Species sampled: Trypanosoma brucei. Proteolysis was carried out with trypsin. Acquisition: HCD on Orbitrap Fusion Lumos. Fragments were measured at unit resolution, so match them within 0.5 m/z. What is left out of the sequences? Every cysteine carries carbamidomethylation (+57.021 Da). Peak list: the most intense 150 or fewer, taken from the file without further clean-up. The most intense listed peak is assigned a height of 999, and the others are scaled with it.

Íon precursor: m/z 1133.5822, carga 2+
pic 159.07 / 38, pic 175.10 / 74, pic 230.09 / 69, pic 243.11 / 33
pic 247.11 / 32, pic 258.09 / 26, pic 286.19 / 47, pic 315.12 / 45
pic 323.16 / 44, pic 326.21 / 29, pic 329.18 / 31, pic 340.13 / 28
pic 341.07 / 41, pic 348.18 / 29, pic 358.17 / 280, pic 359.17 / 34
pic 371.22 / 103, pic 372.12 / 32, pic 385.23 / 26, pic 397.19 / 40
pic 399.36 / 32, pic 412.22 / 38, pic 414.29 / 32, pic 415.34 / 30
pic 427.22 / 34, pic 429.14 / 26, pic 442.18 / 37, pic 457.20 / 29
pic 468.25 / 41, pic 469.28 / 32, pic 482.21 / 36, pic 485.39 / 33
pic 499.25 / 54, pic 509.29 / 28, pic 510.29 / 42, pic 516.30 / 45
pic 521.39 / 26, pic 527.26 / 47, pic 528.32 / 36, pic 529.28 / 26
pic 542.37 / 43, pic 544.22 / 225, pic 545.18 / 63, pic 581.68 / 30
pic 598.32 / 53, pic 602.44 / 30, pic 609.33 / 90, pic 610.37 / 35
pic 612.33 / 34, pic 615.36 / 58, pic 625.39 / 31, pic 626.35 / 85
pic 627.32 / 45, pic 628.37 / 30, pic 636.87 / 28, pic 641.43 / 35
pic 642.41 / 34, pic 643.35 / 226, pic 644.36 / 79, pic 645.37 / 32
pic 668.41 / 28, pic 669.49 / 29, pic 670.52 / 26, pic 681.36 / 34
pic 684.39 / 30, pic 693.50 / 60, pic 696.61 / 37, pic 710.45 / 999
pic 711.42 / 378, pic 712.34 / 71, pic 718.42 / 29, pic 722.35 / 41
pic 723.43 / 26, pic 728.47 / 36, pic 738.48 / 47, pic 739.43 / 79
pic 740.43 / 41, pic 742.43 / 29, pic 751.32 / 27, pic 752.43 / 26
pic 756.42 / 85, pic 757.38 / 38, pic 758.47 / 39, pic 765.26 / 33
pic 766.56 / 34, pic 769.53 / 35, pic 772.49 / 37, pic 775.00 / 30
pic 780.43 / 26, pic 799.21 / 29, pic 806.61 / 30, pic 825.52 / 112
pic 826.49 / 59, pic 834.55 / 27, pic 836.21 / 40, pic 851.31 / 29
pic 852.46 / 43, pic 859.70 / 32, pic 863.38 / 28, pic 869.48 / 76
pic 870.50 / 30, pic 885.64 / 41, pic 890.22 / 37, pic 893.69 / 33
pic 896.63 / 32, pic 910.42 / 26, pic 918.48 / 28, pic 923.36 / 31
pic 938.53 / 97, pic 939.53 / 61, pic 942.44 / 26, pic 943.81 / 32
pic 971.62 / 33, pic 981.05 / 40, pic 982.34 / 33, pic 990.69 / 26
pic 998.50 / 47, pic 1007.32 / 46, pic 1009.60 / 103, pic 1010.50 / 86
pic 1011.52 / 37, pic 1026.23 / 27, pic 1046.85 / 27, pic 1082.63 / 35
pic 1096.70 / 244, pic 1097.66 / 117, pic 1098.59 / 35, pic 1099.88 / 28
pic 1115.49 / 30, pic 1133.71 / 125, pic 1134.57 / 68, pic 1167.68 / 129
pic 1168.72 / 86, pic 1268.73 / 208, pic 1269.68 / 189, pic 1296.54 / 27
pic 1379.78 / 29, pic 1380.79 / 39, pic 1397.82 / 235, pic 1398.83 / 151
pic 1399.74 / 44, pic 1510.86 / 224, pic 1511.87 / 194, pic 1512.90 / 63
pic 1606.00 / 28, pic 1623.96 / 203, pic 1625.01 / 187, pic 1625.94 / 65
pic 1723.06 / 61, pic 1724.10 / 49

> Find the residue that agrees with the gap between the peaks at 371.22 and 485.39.
The residue matching the gap of 114.17 is asparagine (N), residue mass 114.04.

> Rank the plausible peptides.
DNQWVILETASALDPAGNPVR
Reliability: secure
Other candidates: n/a

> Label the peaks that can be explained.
{"175.10": "y1", "371.22": "y3", "485.39": "y4", "542.37": "y5", "710.45": "y7", "825.52": "y8", "938.53": "y9", "1009.60": "y10", "1096.70": "y11", "1167.68": "y12", "1268.73": "y13", "1397.82": "y14", "1510.86": "y15", "1623.96": "y16", "1723.06": "y17", "230.09": "b2", "358.17": "b3", "544.22": "b4", "643.35": "b5", "756.42": "b6", "869.48": "b7", "998.50": "b8", "1379.78": "y14-H2O", "1606.00": "y16-H2O", "340.13": "b3-H2O", "341.07": "b3-NH3", "527.26": "b4-NH3", "625.39": "b5-H2O", "626.35": "b5-NH3", "738.48": "b6-H2O", "739.43": "b6-NH3", "852.46": "b7-NH3", "1082.63": "b9-NH3", "516.30": "a4", "615.36": "a5", "728.47": "a6", "159.07": "immonium W", "359.17": "b3 isotope", "372.12": "y3 isotope", "545.18": "b4 isotope", "627.32": "b5-NH3 isotope", "644.36": "b5 isotope", "711.42": "y7 isotope", "740.43": "b6-NH3 isotope", "757.38": "b6 isotope", "826.49": "y8 isotope", "870.50": "b7 isotope", "939.53": "y9 isotope", "1097.66": "y11 isotope", "1168.72": "y12 isotope", "1269.68": "y13 isotope", "1398.83": "y14 isotope", "1511.87": "y15 isotope", "1625.01": "y16 isotope", "1724.10": "y17 isotope"}

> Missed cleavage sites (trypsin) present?
No missed cleavages.

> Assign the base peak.
The peak at m/z 710.45 comes from y7, that is, the last 7 residues (PAGNPVR), charge 1+.

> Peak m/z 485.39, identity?
The identity of the m/z 485.39 peak is y4: the last 4 residues (NPVR), charge 1+.